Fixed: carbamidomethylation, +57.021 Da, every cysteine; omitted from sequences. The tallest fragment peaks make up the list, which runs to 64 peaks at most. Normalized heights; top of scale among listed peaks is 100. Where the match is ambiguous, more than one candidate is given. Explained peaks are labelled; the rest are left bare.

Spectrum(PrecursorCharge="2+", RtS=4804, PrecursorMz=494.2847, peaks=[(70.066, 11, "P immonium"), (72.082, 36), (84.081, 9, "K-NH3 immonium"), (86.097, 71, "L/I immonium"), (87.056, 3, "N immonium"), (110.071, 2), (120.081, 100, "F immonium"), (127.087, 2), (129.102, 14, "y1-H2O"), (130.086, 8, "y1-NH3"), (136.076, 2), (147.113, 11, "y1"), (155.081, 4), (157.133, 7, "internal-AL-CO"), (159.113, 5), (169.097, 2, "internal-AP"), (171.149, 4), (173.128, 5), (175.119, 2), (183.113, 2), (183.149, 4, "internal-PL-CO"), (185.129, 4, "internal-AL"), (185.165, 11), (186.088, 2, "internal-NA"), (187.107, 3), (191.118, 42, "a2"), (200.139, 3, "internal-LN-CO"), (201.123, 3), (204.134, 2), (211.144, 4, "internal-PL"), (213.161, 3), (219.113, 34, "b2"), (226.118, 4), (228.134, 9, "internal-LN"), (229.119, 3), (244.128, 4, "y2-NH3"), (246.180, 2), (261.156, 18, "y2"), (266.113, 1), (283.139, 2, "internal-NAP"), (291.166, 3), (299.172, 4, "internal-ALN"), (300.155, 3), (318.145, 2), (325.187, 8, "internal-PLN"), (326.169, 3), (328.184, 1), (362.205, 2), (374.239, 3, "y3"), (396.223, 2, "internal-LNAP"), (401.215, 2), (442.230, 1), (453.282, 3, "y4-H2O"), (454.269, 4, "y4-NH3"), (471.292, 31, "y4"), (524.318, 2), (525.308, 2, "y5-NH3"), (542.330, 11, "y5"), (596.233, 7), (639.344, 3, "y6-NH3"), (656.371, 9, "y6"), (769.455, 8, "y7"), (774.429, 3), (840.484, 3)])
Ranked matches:
#1 FALNAPLNK: almost certain
Chemical formula: C46H74N12O12
Calculated monoisotopic mass: 986.5549 Da
Cleavages seen: 7 of 8
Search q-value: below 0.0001
Residues whose order the peaks leave open: F1-A2
Probable co-eluting peptide: LVDLALASGK, charge 2, m/z 493.80; its peaks: y2 204.134, b2 213.161, y3 291.166, b3 328.184, y4 362.205, b9 840.484

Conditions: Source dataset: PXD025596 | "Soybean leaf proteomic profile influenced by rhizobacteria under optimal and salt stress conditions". The sample was taken from Glycine max. Experimental condition: material: leaf; setting: growth chamber, vermiculite; time: 28 days after planting. The sample was digested using trypsin. Spectra from Q Exactive HF.